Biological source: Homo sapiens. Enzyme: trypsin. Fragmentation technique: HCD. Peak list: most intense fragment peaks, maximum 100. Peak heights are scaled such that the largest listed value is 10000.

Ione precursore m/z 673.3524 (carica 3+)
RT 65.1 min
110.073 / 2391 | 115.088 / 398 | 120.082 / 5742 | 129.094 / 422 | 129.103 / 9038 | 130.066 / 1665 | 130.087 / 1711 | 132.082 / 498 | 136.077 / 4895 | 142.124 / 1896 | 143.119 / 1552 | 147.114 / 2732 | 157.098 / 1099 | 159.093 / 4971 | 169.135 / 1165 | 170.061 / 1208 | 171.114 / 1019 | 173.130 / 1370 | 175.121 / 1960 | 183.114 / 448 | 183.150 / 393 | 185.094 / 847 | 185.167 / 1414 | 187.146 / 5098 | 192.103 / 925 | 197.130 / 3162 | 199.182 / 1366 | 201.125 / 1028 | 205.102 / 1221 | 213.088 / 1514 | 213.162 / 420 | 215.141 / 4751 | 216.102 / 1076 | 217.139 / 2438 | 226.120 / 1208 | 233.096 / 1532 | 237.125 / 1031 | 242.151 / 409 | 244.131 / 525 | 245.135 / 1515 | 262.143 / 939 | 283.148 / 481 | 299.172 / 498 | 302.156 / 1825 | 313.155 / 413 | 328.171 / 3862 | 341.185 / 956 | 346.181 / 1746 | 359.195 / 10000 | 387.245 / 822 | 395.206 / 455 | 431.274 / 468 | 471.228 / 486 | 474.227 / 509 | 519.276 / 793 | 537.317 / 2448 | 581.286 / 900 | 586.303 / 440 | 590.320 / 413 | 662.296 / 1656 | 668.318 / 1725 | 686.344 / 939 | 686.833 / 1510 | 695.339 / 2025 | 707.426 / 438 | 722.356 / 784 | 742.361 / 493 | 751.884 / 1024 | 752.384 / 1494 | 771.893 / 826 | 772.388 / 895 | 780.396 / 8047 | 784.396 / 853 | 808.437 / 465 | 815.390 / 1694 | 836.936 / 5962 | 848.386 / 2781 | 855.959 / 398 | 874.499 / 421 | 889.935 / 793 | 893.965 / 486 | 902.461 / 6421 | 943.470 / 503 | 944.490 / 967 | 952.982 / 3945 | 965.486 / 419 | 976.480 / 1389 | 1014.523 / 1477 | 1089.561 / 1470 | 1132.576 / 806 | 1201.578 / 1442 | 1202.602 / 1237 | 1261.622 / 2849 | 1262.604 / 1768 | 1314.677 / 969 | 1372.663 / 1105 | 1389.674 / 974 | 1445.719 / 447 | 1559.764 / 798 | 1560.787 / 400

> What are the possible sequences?
1) ITMLGIQGDLKWSTDPDK, 0.99

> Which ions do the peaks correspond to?
129.10: y(1)-H2O, 130.09: y(1)-NH3, 143.12: LG-CO internal, 147.11: y(1), 159.09: immonium W, 171.11: LG internal, 185.09: DP-CO internal, 187.15: a(2), 197.13: b(2)-H2O, 205.10: TM-CO internal, 213.09: DP internal, 215.14: b(2), 217.14: ML-CO internal, 233.10: TM internal, 242.15: IQ internal, 244.13: y(2)-H2O, 245.14: ML internal, 262.14: y(2), 299.17: GIQ internal, 302.16: MLG internal, 328.17: b(3)-H2O, 341.19: y(3)-H2O, 346.18: b(3), 359.20: y(3), 474.23: y(4), 662.30: y(6), 686.34: y(12)-H2O^2, 686.83: y(12)-NH3^2, 695.34: y(12)^2, 751.88: y(13)^2, 752.38: y(13)^2 isotope, 780.40: y(14)^2, 836.94: y(15)^2, 848.39: y(7), 902.46: y(16)^2, 952.98: y(17)^2, 976.48: y(8), 1089.56: y(9), 1261.62: y(11), 1372.66: y(12)-NH3, 1389.67: y(12), 1559.76: y(14)

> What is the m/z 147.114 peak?
Peak at m/z 147.114, assigned y(1): the last residue (K), charge 1+.

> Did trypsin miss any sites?
Missed sites: 1, after K11.